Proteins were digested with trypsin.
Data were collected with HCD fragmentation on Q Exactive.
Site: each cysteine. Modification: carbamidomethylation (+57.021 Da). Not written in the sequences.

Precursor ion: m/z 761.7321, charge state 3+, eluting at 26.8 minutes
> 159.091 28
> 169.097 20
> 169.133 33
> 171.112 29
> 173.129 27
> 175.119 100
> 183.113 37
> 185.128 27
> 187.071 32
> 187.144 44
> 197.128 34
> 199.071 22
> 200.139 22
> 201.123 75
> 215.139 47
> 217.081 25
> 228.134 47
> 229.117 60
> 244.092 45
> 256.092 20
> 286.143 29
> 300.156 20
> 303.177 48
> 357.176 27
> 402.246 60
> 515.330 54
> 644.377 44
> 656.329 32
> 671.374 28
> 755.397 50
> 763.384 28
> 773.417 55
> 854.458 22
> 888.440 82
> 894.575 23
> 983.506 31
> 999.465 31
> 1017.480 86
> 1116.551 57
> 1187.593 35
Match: AGVELDAVVEIAVEDEEIVQR, probability 99%
Theoretical neutral mass: 2282.1642 Da
Bond coverage: 16 of 20
Precursor neutral mass: 2282.174 Da
Residues whose order the peaks leave open: A1-V3, L5-A7
Labelled peaks: 171.112 [internal AV], 175.119 [y1], 185.128 [internal IA], 187.071 [internal DA], 200.139 [a3], 201.123 [internal VE-CO], 228.134 [b3], 229.117 [internal VE], 300.156 [internal LDA], 303.177 [y2], 357.176 [b4], 402.246 [y3], 515.330 [y4], 644.377 [y5], 656.329 [b7], 755.397 [b8], 773.417 [y6], 854.458 [b9], 888.440 [y7], 983.506 [b10], 999.465 [y8-H2O], 1017.480 [y8], 1116.551 [y9], 1187.593 [y10]